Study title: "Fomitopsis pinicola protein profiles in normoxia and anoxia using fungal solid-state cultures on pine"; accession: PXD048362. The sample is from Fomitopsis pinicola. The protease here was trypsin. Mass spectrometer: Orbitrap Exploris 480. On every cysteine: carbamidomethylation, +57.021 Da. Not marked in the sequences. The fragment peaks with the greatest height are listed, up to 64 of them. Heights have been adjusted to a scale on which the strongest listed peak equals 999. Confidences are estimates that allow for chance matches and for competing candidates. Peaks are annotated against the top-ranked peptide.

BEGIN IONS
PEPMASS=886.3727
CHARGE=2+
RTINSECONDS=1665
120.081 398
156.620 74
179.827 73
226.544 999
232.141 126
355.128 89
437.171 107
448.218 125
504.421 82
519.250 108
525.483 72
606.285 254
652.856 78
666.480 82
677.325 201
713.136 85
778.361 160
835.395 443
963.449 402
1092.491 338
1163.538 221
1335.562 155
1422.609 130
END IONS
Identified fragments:
- y2, 232.14
- y4, 448.22
- y5, 519.25
- y6, 606.29
- y7, 677.33
- y8, 778.36
- y9, 835.40
- y10, 963.45
- y11, 1092.49
- y12, 1163.54
- y14, 1335.56
- y15, 1422.61
- b4, 437.17
- imm F, 120.08
Best match: DSFSGDAEQGTASASEGR
Conf.: almost certain
Elemental formula: C69H106N22O33
Calculated mass: 1770.7293 Da
Precursor mass error: +0.9 ppm
Share of listed intensity explained: 66%
Bonds covered: 12 of 17
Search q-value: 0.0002
Neutral mass: 1770.731 Da
Residues the ladder does not order: D1-F3, G5-D6, S15-E16, G17-R18